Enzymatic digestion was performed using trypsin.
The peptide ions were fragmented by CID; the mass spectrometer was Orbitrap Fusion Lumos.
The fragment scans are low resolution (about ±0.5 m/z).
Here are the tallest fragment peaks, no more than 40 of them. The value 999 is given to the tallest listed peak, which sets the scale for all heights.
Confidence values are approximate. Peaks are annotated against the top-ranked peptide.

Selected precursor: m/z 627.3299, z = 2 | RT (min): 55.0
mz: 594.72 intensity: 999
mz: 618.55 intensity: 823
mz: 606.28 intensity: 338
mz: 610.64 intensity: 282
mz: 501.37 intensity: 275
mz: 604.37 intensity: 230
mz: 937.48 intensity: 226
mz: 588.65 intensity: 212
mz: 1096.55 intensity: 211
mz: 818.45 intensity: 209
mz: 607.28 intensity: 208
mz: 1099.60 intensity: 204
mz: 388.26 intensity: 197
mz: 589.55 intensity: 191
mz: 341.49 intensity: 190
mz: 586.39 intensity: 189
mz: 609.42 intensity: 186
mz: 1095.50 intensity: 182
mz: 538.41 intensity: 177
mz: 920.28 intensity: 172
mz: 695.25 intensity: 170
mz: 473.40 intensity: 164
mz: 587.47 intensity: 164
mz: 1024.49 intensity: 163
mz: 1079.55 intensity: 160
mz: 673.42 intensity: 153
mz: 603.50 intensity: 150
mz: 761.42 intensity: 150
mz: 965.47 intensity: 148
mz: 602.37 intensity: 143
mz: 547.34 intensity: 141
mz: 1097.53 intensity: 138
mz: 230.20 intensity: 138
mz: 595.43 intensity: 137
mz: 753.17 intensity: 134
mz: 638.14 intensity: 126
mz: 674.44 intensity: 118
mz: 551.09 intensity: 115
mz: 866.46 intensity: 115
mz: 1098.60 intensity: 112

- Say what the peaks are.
  866.46 y7, 937.48 y8 +A, 388.26 b2 +(tmt)-SA, 501.37 b3 +L, 761.42 b5 +EM, 818.45 b6 +G, 965.47 b7 +F, 1079.55 b8 +N, 606.28 y5-H2O, 473.40 a3, 602.37 a4, 618.55 precursor-H2O 2+

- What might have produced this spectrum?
  #1 (tmt)-SALEMGFNR 0.99

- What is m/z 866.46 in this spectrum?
  The peak at m/z 866.46 is the ion y7, which here means the last 7 residues (LEMGFNR), charge 1+.